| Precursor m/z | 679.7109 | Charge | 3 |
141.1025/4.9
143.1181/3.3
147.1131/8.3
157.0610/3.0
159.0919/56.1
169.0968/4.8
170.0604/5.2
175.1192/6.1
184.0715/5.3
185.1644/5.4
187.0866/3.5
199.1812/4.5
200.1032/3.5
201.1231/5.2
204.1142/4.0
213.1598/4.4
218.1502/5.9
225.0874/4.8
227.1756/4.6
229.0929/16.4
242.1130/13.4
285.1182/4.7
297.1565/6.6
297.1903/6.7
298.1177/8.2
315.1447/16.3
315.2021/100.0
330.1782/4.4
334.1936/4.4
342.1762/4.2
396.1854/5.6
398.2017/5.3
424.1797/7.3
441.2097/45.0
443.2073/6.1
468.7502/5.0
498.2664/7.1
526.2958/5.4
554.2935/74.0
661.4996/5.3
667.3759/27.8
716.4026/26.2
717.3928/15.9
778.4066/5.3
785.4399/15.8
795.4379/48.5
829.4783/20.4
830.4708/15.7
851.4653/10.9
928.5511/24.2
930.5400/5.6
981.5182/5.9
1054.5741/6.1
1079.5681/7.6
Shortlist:
1. (+57.02)-SPAQILQWQVLSNTVPAK (leaning)
Precursor neutral mass: 2036.111 Da
Ions assigned:
int(PA-CO) 141.1025
y1+ 147.1131
imm(W) 159.0919
int(PA) 169.0968
int(VL-CO) 185.1644
int(IL-CO) 199.1812
int(AQ) 200.1032
y2-NH3+ 201.1231
int(VL) 213.1598
y2+ 218.1502
int(IL) 227.1756
b2+ 242.1130
int(PAQ) 297.1565
y3-H2O+ 297.1903
int(QW) 315.1447
y3+ 315.2021
b4-NH3+ 424.1797
b4+ 441.2097
int(QWQ) 443.2073
a5+ 526.2958
b5+ 554.2935
b6+ 667.3759
y7+ 716.4026
b7-NH3+ 778.4066
b7+ 795.4379
y8+ 829.4783
y9+ 928.5511
b8+ 981.5182

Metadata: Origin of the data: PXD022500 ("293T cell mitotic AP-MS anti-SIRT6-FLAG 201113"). Sample from Homo sapiens. Sample conditions: strain: HEK293T; material: cells; treatment: paclitaxel (mitotic arrest); time: mitosis; medium: DMEM with 10% fetal bovine serum; extract: anti-FLAG immunoprecipitation, in-gel digest. Peptides were generated by digestion with trypsin. The instrument in this experiment was Q Exactive HF; ions were fragmented by HCD.